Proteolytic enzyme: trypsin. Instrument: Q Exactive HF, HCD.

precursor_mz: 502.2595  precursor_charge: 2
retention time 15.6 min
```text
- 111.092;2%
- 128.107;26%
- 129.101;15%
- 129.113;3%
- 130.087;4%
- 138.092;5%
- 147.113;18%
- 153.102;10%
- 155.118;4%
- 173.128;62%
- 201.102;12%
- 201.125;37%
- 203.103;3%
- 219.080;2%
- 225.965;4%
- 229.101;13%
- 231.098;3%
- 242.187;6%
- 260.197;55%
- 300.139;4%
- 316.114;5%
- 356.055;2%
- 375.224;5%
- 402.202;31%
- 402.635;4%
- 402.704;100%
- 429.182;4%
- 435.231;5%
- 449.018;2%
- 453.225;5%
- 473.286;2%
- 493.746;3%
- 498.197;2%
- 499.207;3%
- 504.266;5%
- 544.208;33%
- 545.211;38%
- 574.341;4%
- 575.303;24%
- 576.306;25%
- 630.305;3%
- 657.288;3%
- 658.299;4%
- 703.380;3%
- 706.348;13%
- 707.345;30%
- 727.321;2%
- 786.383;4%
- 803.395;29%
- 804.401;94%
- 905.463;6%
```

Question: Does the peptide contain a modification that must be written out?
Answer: No modifications to list.

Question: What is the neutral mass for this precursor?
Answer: 1002.504 Da; that is (m/z − 1.00728) times 2.

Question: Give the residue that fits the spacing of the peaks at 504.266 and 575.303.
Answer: The gap comes to 71.037. The residue that fits is alanine (A), residue mass 71.037.

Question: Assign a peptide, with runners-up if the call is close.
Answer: VTPMAEDIK (0.99)

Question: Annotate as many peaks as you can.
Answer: 129.101 (y1-H2O), 130.087 (y1-NH3), 147.113 (y1), 173.128 (a2), 201.125 (b2), 242.187 (y2-H2O), 260.197 (y2), 300.139 (internal PMA), 316.114 (internal AED), 375.224 (y3), 402.202 (y7++), 429.182 (internal PMAE), 493.746 (p-NH3++), 504.266 (y4), 544.208 (internal PMAED), 575.303 (y5), 657.288 (internal PMAEDI), 706.348 (y6), 803.395 (y7)

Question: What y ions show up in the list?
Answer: y1, y2, y3, y4, y5, y6 and y7.